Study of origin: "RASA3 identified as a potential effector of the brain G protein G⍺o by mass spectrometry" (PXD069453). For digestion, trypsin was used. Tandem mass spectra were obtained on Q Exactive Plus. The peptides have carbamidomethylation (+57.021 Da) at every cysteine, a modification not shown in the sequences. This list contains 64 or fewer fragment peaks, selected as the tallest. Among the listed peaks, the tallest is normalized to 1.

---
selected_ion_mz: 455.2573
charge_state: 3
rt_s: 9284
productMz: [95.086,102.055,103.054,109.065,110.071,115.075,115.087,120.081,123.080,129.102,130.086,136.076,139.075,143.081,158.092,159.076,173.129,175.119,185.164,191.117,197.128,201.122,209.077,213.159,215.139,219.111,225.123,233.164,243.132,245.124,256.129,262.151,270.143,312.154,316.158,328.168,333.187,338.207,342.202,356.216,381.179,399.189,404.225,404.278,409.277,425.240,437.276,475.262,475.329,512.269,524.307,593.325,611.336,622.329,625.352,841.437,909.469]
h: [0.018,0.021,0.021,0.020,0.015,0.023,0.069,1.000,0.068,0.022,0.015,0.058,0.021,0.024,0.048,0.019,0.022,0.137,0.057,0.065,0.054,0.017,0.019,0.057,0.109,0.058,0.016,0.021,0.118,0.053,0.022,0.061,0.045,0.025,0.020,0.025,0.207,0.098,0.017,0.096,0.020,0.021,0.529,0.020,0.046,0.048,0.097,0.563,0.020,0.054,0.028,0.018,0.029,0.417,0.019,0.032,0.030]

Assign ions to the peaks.
y1 +R 175.119
y2 +S 262.151
y3 +A 333.187
y4 +A 404.225
y5 +A 475.262
y6 +F 622.329
y9 +SSI 909.469
b2 +EL 243.132
b3 +L 356.216
y1-17 158.092
y2-17 245.124
y3-17 316.158
b2-18 225.123
b3-18 338.207
b4-18 437.276
b5-18 524.307
b6-18 611.336
a1 102.055
a2 215.139
int(AA-28) 115.087
int(AA) 143.081
int(AS) 159.076
int(SI-28) 173.129
int(LV-28) 185.164
int(FA-28) 191.117
int(SI) 201.122
int(LV) 213.159
int(FA) 219.111
Imm-F 120.081

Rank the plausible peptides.
ELLVSSIFAAASR (99%)

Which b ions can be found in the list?
b2 and b3.

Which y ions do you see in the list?
y1, y2, y3, y4, y5, y6 and y9.

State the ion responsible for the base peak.
m/z 120.081 is labelled Imm-F, which refers to the immonium ion of phenylalanine.

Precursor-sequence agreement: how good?
m/z (calc) = 455.2575; error = -0.5 ppm.